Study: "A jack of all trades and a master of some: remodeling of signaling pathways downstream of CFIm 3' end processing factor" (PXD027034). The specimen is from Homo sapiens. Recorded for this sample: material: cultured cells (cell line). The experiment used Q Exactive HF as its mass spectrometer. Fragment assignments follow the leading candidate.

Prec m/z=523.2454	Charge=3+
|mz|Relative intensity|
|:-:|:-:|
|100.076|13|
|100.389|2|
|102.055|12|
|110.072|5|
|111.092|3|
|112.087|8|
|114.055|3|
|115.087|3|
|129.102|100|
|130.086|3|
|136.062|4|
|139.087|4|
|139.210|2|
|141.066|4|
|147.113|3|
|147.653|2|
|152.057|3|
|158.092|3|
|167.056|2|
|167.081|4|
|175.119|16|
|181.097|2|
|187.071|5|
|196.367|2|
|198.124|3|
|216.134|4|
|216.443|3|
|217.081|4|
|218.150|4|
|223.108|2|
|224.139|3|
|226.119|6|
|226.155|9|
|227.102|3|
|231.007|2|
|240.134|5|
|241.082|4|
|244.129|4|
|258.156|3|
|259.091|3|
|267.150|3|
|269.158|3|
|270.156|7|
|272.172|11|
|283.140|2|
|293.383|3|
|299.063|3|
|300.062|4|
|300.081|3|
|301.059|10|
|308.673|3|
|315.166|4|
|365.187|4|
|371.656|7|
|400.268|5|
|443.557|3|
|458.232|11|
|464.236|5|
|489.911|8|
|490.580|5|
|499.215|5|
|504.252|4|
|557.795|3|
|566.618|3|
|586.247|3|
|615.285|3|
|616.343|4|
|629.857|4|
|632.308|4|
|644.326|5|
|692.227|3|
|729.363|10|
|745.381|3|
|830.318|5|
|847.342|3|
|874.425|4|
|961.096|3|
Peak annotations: nothing assigned
Putative IDs: no confident match